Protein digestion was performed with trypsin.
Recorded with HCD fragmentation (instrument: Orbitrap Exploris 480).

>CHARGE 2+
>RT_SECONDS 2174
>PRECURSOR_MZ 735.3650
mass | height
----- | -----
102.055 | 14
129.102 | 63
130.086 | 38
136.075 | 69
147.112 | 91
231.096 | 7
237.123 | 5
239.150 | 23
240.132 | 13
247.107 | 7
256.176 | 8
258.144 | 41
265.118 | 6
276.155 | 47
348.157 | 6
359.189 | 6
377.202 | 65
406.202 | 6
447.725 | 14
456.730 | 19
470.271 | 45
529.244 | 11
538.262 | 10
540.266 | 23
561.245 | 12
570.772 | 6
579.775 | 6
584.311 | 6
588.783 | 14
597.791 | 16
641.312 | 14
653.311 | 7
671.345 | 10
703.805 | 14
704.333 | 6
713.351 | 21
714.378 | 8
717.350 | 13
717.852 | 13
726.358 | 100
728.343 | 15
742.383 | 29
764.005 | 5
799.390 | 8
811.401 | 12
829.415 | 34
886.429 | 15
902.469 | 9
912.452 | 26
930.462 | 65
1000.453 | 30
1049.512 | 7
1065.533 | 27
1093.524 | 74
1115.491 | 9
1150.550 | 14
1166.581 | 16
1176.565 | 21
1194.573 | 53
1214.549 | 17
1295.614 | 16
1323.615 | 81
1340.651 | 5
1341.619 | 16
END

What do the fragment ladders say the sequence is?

The precursor ion (m/z 735.3650, charge 2+) has a neutral mass of 1468.715 Da.

y ions: C-terminus first, starting mass water plus a proton (19.018):
y1 147.112: +128.094 = K
y2 276.155: +129.043 = E
y3 377.202: +101.047 = T
y4 540.266: +163.064 = Y
y5 641.312: +101.046 = T
y6 728.343: +87.031 = S
y? 1000.453: +272.110 = a stretch that the mass alone does not identify
y? 1115.491: +115.038 = D
y? 1214.549: +99.058 = V
From the end of the y ladder to the whole peptide (MH+): 255.17 = a gap consistent with R + V

b series, N-terminal residue first, counted from a proton (1.007):
b2 256.176: +255.169 = a gap consistent with R + V
b4 470.271: +214.095 = a gap consistent with D + V
b5 584.311: +114.040 = N
b6 671.345: +87.034 = S
b7 742.383: +71.038 = A
b8 829.415: +87.032 = S
b9 930.462: +101.047 = T
b10 1093.524: +163.062 = Y
b11 1194.573: +101.049 = T
b12 1323.615: +129.042 = E
Delta mass, final b ion to full peptide (MH+ minus water): 128.10 = K

These steps get as far as <255.169>VDNSASTYTEK, leaving the gaps open.

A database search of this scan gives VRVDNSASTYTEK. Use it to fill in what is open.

VR accounts for the 255.169 gap (calc. 255.170).
The whole peptide comes to 1468.716 Da, against 1468.715 measured.

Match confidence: 99%
Fragment ions: 102.055 -> imm(E), 129.102 -> y_1-H2O, 130.086 -> y_1-NH3, 136.075 -> imm(Y), 147.112 -> y_1, 231.096 -> int TE, 237.123 -> int TY-CO, 239.150 -> b_2-NH3, 247.107 -> int TY-H2O, 256.176 -> b_2, 258.144 -> y_2-H2O, 265.118 -> int TY, 276.155 -> y_2, 359.189 -> y_3-H2O, 377.202 -> y_3, 406.202 -> b_8-H2O++, 456.730 -> b_9-H2O++, 470.271 -> b_4, 538.262 -> b_10-H2O++, 540.266 -> y_4, 584.311 -> b_5, 588.783 -> b_11-H2O++, 597.791 -> b_11++, 641.312 -> y_5, 653.311 -> b_12-H2O++, 671.345 -> b_6, 726.358 -> prec-H2O++, 728.343 -> y_6, 742.383 -> b_7, 811.401 -> b_8-H2O, 829.415 -> b_8, 902.469 -> a_9, 912.452 -> b_9-H2O, 930.462 -> b_9, 1000.453 -> y_9, 1065.533 -> a_10, 1093.524 -> b_10, 1115.491 -> y_10, 1166.581 -> a_11, 1176.565 -> b_11-H2O, 1194.573 -> b_11, 1214.549 -> y_11, 1295.614 -> a_12, 1323.615 -> b_12